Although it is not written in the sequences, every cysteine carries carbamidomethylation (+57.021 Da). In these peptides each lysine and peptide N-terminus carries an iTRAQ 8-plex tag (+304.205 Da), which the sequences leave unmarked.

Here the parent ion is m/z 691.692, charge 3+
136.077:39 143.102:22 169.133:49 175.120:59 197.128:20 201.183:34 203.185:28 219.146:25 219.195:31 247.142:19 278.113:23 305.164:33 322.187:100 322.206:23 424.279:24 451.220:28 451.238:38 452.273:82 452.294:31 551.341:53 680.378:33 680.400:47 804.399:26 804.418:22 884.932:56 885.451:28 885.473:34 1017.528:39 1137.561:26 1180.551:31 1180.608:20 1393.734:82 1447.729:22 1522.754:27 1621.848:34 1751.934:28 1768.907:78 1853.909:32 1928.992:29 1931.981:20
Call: FVEPVYNVVRDEFR, probability 90%
Modifications: only the fixed ones | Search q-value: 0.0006 | From protein: Peptidase A1 domain-containing protein (Ahy_A08g038528, A0A445BTN3) | Location: 357-370 | Species: Arachis hypogaea | Order taken from the database: P4-D11
Fragment ions: 136.077 (imm. Y) | 169.133 (PV-CO internal) | 175.120 (y1+) | 197.128 (PV internal) | 278.113 (YN internal) | 305.164 (y2-NH3+) | 322.187 (y2+) | 424.279 (a1+) | 451.238 (y3+) | 452.273 (b1+) | 551.341 (b2+) | 680.400 (b3+) | 804.399 (y6-NH3+) | 1017.528 (y8-NH3+) | 1180.551 (y9-NH3+) | 1393.734 (y11+) | 1522.754 (y12+) | 1621.848 (y13+) | 1751.934 (b12+)

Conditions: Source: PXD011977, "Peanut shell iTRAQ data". The biological source of the sample is Arachis hypogaea. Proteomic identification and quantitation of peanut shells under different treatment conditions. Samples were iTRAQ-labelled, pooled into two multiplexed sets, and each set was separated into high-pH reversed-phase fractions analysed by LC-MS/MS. Peptides were generated by digestion with trypsin. The instrument was TripleTOF 5600.